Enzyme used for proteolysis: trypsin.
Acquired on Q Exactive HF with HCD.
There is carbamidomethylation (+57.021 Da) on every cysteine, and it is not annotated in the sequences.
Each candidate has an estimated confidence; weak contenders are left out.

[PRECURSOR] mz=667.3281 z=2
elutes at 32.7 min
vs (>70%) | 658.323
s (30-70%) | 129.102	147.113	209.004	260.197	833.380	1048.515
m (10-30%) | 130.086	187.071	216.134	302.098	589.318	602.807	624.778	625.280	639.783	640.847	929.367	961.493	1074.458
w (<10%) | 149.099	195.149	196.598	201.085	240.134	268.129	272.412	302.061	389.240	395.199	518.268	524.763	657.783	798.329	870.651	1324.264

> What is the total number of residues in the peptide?
The peptide is 12 residues long.

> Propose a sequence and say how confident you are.
* EGVSKDEAEEIK (prob. 0.99)

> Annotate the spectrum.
[(658.323, "precursor-H2O 2+"), (129.102, "y1-H2O"), (260.197, "y2"), (147.113, "y1"), (1048.515, "y9"), (1074.458, "b10"), (187.071, "b2"), (130.086, "y1-NH3"), (216.134, "internal-SK"), (602.807, "y11 2+"), (589.318, "y5"), (524.763, "y9 2+"), (389.240, "y3"), (201.085, "internal-EA"), (268.129, "b3-H2O")]

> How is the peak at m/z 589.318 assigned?
m/z 589.318 is labelled y5, which refers to the last 5 residues (AEEIK), charge 1+.

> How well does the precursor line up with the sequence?
Against the calculated m/z of 667.3277, the error is +0.6 ppm.

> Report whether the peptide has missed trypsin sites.
Yes; the enzyme missed 1, after K5.